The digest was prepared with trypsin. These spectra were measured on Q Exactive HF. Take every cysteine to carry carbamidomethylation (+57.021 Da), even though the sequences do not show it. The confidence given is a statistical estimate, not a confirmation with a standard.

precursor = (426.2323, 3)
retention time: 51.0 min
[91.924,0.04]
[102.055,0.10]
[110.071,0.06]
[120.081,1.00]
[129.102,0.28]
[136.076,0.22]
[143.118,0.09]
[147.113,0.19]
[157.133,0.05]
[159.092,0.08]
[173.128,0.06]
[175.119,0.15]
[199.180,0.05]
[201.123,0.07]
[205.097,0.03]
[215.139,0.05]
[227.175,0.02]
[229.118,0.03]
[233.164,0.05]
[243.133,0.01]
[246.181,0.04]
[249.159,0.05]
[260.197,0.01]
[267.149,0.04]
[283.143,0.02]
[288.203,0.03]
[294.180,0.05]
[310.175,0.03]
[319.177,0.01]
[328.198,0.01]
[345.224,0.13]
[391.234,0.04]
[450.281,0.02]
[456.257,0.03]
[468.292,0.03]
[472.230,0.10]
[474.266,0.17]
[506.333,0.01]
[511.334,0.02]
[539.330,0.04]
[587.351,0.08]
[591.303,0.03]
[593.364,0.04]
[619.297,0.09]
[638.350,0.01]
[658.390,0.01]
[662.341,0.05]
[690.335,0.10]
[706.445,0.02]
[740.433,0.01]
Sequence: RWEFALEGLR
Match confidence: 99%
Theoretical neutral mass: 1275.6724 Da
Order not shown by the fragments: R1-E3
Identified fragments:
[91.924,0.04] "unknown"
[102.055,0.10] "immonium E"
[110.071,0.06] "unknown"
[120.081,1.00] "immonium F"
[129.102,0.28] "unknown"
[136.076,0.22] "unknown"
[143.118,0.09] "unknown"
[147.113,0.19] "unknown"
[157.133,0.05] "unknown"
[159.092,0.08] "immonium W"
[173.128,0.06] "unknown"
[175.119,0.15] "y1"
[199.180,0.05] "unknown"
[201.123,0.07] "unknown"
[205.097,0.03] "unknown"
[215.139,0.05] "int. LE-28"
[227.175,0.02] "unknown"
[229.118,0.03] "unknown"
[233.164,0.05] "unknown"
[243.133,0.01] "int. LE"
[246.181,0.04] "unknown"
[249.159,0.05] "unknown"
[260.197,0.01] "unknown"
[267.149,0.04] "unknown"
[283.143,0.02] "unknown"
[288.203,0.03] "y2"
[294.180,0.05] "y5^2"
[310.175,0.03] "unknown"
[319.177,0.01] "unknown"
[328.198,0.01] "y3-17"
[345.224,0.13] "y3"
[391.234,0.04] "unknown"
[450.281,0.02] "unknown"
[456.257,0.03] "y4-18"
[468.292,0.03] "unknown"
[472.230,0.10] "b3"
[474.266,0.17] "y4"
[506.333,0.01] "unknown"
[511.334,0.02] "unknown"
[539.330,0.04] "unknown"
[587.351,0.08] "y5"
[591.303,0.03] "a4"
[593.364,0.04] "unknown"
[619.297,0.09] "b4"
[638.350,0.01] "unknown"
[658.390,0.01] "y6"
[662.341,0.05] "a5"
[690.335,0.10] "b5"
[706.445,0.02] "unknown"
[740.433,0.01] "unknown"